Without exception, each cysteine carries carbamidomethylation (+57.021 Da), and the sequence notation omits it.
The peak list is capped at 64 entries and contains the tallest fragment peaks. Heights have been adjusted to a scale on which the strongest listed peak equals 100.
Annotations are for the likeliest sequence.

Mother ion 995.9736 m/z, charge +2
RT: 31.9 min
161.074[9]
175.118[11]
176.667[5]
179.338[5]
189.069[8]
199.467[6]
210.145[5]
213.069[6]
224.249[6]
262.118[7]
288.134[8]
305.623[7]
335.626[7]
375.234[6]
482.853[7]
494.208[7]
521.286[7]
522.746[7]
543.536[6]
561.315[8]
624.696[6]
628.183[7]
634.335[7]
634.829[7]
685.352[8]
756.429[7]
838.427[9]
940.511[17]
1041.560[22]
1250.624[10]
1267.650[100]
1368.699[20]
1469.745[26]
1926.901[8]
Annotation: 175.118 is y1, 375.234 is y3, 561.315 is y4, 940.511 is y7, 1041.560 is y8, 521.286 is y8++, 1267.650 is y10, 634.335 is y10++, 1368.699 is y11, 1469.745 is y12, 189.069 is b2, 1250.624 is y10-NH3, 161.074 is a2
Putative peptide: GMEGFTTPETHNKWSLR
Confidence in the match: very high
Other candidates: none found
Elemental formula: C87H131N25O27S
Precursor error: -2.0 ppm
Protein: glutaryl-CoA dehydrogenase (ETF) (Fjoh_1290, A5FKE5)
Residues: 198-214
Observed mass: 1989.933 Da

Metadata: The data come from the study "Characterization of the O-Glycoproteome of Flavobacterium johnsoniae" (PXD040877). Material from Flavobacterium johnsoniae UW101 was analysed. The sample: strain: UW101; extract: SDS-PAGE gel bands, trypsin digest. The sample was digested using trypsin. Analysis was carried out on Orbitrap Fusion Lumos.